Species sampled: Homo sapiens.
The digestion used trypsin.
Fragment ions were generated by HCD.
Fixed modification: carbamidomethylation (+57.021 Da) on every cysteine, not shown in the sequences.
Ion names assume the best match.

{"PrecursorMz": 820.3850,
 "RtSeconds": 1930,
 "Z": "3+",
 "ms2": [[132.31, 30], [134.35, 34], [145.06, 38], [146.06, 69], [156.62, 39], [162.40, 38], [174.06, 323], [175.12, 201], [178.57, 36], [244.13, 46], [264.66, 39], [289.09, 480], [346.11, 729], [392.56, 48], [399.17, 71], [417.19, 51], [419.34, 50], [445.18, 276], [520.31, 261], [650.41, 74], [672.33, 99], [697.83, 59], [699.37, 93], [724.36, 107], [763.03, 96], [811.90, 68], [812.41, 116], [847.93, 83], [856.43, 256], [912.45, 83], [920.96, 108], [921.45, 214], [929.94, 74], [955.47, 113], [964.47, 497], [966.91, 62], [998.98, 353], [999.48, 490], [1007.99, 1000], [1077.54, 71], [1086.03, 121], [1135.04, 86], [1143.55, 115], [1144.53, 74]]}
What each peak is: 175.12: y1 +R | 520.31: y8^2 | 699.37: y11^2 +END | 856.43: y14^2 +ANE | 920.96: y15^2 +E | 964.47: y16^2 +S | 1007.99: y17^2 +S | 1086.03: y19^2 +GV | 724.36: y19^3 | 1143.55: y20^2 +D | 174.06: b1 +(ac)-M | 289.09: b2 +D | 346.11: b3 +G | 445.18: b4 +V | 966.91: b17^2 | 811.90: y13-H2O^2 | 812.41: y13-NH3^2 | 847.93: y14-NH3^2 | 912.45: y15-NH3^2 | 955.47: y16-H2O^2 | 998.98: y17-H2O^2 | 999.48: y17-NH3^2 | 1077.54: y19-NH3^2 | 1135.04: y20-NH3^2 | 146.06: a1 | 417.19: a4 | 244.13: int(GVS)
Leading candidate: (ac)-MDGVSSEANEENDNIERPVRR, probability 99%
PTMs: acetylation on the N-terminus
Formula: C97H159N33O40S
Calculated mass: 2458.1143 Da
Matched intensity: 85%
Bonds covered: 11 of 20
Neutral mass: 2458.133 Da